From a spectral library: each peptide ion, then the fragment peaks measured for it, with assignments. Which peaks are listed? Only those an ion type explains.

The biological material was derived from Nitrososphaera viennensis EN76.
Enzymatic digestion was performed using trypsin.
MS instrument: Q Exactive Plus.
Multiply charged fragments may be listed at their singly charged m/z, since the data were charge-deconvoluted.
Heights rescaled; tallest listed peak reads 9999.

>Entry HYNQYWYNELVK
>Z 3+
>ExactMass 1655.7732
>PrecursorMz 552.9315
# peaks
129.102  498 "y1-H2O+"
130.086  366 "y1-NH3+"
136.076  9999 "Imm-Y"
147.114  445 "y1+"
159.092  7157 "Imm-W"
244.092  241 "int NE"
246.181  449 "y2+"
273.134  1042 "a2+"
278.113  296 "int YN"
301.130  1643 "b2+"
357.177  435 "int NEL"
359.265  278 "y3+"
397.162  404 "b3-H2O+"
407.157  1282 "int YNE"
415.173  318 "b3+"
520.239  281 "int YNEL"
543.232  2610 "b4+"
602.353  782 "y5+"
678.301  516 "a5+"
706.297  1760 "b5+"
765.417  2496 "y6+"
951.503  758 "y7+"
$$$$
Reliability: 99%

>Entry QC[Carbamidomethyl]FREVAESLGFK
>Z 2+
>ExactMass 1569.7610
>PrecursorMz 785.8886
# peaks
120.081  1722 "Imm-F"
129.102  1556 "y1-H2O+"
130.086  948 "y1-NH3+"
147.113  2127 "y1+"
276.169  166 "y2-H2O+"
289.096  106 "b2+"
294.181  1349 "y2+"
334.178  108 "y3-NH3+"
351.203  1927 "y3+"
464.286  396 "y4+"
545.240  304 "b9-H2O++"
551.321  676 "y5+"
554.250  111 "b9++"
639.304  108 "b11++"
751.398  168 "y7+"
1020.456  671 "b8+"
1107.493  426 "b9+"
1192.573  459 "a10+"
1220.572  857 "b10+"
1260.579  177 "b11-NH3+"
1277.594  1294 "b11+"
1396.661  451 "a12+"
1424.659  1028 "b12+"
1570.767  9999 "p+"
$$$$
Reliability: 99%

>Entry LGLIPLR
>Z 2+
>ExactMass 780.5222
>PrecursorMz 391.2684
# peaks
86.097  9999 "Imm-L/I"
143.118  380 "a2+"
171.113  788 "b2+"
175.119  819 "y1+"
284.197  921 "b3+"
368.228  379 "y3-NH3+"
385.255  3354 "y3+"
498.341  836 "y4+"
611.424  428 "y5+"
668.446  1447 "y6+"
$$$$
Reliability: 99%

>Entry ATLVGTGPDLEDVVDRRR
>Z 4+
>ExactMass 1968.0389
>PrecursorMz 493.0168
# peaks
141.066  1276 "int GT-H2O"
145.097  4033 "a2+"
155.081  2815 "b2-H2O+"
157.097  659 "int VG"
159.076  665 "int GT"
173.093  3759 "b2+"
175.119  6786 "y1+"
185.165  7011 "int LV-CO"
187.144  2306 "int TL-CO"
199.143  392 "int VV"
213.086  712 "int PD"
213.160  472 "int LV"
215.138  1992 "int TL"
244.164  709 "y3++"
268.165  7568 "b3-H2O+"
270.108  1682 "int GPD"
286.176  461 "b3+"
357.249  756 "a4+"
385.246  466 "b4+"
400.746  1855 "y6++"
449.754  446 "y7-NH3++"
476.248  441 "y12+++"
487.318  440 "y3+"
636.839  2766 "y10++"
713.877  2245 "y12++"
782.473  1204 "y6-H2O+"
1026.542  2734 "y8-H2O+"
1044.554  2575 "y8+"
1139.626  4040 "y9-H2O+"
1157.642  2822 "y9+"
1254.649  2990 "y10-H2O+"
1351.706  1578 "y11-H2O+"
1369.716  4104 "y11+"
1408.733  4992 "y12-H2O+"
1566.796  9999 "y14-H2O+"
1584.809  1897 "y14+"
$$$$
Reliability: 99%

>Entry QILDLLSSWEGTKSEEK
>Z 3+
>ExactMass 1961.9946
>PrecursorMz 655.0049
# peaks
147.113  2961 "y1+"
159.092  7319 "Imm-W"
201.123  3964 "int LS"
214.155  9281 "a2+"
229.118  9999 "int LD"
242.149  2583 "b2+"
258.145  1466 "y2-H2O+"
276.155  1805 "y2+"
337.221  752 "b3-H2O+"
338.207  871 "b3-NH3+"
342.202  4812 "int ILD"
452.250  1366 "b4-H2O+"
453.235  4538 "b4-NH3+"
492.233  2306 "y4+"
565.333  1930 "b5-H2O+"
634.296  3801 "y11++"
778.393  6498 "y7+"
804.893  3781 "y14++"
907.437  5263 "y8+"
1093.514  2287 "y9+"
1180.539  1802 "y10+"
1267.571  5278 "y11+"
$$$$
Reliability: 99%

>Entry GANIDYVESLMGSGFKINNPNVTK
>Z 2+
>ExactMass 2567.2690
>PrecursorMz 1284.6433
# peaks
212.103  550 "int NP"
228.133  576 "int NI"
230.148  413 "y2-H2O+"
243.109  3664 "b3+"
248.161  1301 "y2+"
311.172  1298 "int PNV"
328.198  1698 "a4+"
356.193  1005 "b4+"
453.208  502 "b5-H2O+"
454.192  410 "b5-NH3+"
471.218  2326 "b5+"
506.222  314 "int NIDY"
558.326  6630 "y5+"
606.289  523 "a6+"
617.258  1140 "b6-NH3+"
634.286  3735 "b6+"
672.371  1729 "y6+"
716.329  758 "b7-NH3+"
733.346  1710 "b7+"
786.409  2120 "y7+"
899.495  1428 "y8+"
1027.587  929 "y9+"
1045.497  769 "b10-NH3+"
1062.522  507 "b10+"
1231.673  2939 "y11+"
1318.703  416 "y12+"
1358.707  347 "y13-NH3+"
1375.736  9999 "y13+"
1489.740  316 "y14-NH3+"
1506.774  8088 "y14+"
1689.859  532 "y16-NH3+"
1706.914  690 "y16+"
1818.922  1841 "y17-NH3+"
1835.928  5151 "y17+"
1934.964  410 "y18+"
2010.923  522 "b19+"
$$$$
Reliability: 99%